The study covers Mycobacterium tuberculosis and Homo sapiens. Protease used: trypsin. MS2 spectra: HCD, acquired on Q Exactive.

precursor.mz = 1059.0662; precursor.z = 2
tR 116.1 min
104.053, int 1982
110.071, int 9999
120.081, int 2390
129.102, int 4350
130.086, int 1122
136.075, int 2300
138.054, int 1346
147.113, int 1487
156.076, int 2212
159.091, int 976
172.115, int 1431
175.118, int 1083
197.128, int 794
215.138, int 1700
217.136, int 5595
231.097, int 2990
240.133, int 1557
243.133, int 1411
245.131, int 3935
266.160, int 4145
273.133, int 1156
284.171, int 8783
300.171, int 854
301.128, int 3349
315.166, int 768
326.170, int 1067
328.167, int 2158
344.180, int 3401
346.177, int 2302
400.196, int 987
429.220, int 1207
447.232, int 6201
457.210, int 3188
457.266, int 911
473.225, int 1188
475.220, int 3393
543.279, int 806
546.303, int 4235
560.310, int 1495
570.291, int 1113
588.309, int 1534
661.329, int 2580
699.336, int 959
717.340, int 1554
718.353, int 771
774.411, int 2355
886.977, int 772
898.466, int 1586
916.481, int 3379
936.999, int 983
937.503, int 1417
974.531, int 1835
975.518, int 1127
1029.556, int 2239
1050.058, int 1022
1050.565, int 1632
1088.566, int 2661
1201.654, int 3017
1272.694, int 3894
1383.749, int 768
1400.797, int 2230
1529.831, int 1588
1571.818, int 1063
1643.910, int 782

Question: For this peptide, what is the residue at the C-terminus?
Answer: K, that is, lysine.

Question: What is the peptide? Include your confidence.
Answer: MLTELEKALNSIIDVYHK (prob. 0.99)

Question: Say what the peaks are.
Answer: 147.113 y1; 284.171 y2; 447.232 y3; 546.303 y4; 661.329 y5; 774.411 y6; 974.531 y8; 1088.566 y9; 1201.654 y10; 1272.694 y11; 1400.797 y12; 1529.831 y13; 936.999 y16++; 245.131 b2; 346.177 b3; 475.220 b4; 588.309 b5; 717.340 b6; 916.481 b8; 1029.556 b9; 1571.818 b14; 129.102 y1-H2O; 130.086 y1-NH3; 266.160 y2-H2O; 429.220 y3-H2O; 1383.749 y12-NH3; 328.167 b3-H2O; 457.210 b4-H2O; 570.291 b5-H2O; 699.336 b6-H2O; 898.466 b8-H2O; 217.136 a2; 560.310 a5; 1050.058 p-H2O++; 1050.565 p-NH3++; 197.128 internal LT-H2O; 215.138 internal LT; 231.097 internal TE; 243.133 internal EL; 273.133 internal YH-CO; 301.128 internal YH; 315.166 internal LNS; 326.170 internal LTE-H2O; 344.180 internal LTE; 400.196 internal VYH; 457.266 internal LTEL; 473.225 internal TELE; 104.053 imm M; 110.071 imm H; 136.075 imm Y; 937.503 y16++ iso1

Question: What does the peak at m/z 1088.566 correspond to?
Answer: You are looking at y9 at m/z 1088.566, which corresponds to the last 9 residues (NSIIDVYHK), charge 1+.

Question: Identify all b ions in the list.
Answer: b2, b3, b4, b5, b6, b8, b9 and b14.

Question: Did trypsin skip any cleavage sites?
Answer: Yes: after K7 (1 in all).